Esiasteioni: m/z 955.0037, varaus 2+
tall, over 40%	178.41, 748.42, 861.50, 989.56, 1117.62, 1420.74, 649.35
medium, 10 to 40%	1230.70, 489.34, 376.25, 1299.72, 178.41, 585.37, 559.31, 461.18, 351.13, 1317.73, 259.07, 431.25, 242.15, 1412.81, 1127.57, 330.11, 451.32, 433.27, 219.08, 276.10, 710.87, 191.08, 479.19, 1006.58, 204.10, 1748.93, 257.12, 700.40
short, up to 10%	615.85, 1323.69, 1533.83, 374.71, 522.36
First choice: [+304.2071]-QTDVLQQLSIQM[+15.9949]AN
How sure: almost certain
Modified residues: a TMTpro tag on the N-terminus and oxidation on M12 | Mass error: -1.0 ppm | Matched intensity: 55% | Cleavages seen: 11 of 13 | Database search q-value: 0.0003 | Taxon: Homo sapiens | Precursor neutral mass: 1907.993 Da | Order not fixed by the main ion series: T2-D3, A13-N14
Annotated peaks: 191.08 (int(M[+15.9949]A-CO)), 204.10 (y2), 219.08 (int(M[+15.9949]A)), 242.15 (int(LQ)), 257.12 (int(QQ)), 276.10 (int(QM[+15.9949])), 351.13 (y3), 433.27 (b1), 461.18 (y4-H2O), 479.19 (y4), 649.35 (b3), 748.42 (b4), 861.50 (b5), 989.56 (b6), 1117.62 (b7), 1230.70 (b8), 1299.72 (b9-H2O), 1317.73 (b9), 1412.81 (b10-H2O)

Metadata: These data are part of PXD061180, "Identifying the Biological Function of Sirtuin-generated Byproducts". This sample is of Homo sapiens origin. Sample conditions: strain: HCT116; material: cell lysate; extract: soluble fraction after 48-58 °C heat gradient; multiplexed treatments: water control, O-acetyl-ADP-ribose, ADP-ribose, nicotinamide, NAD, AMP (1 mM each). Digestion protease: trypsin. The instrument in this experiment was Orbitrap Fusion Lumos; ions were fragmented by HCD.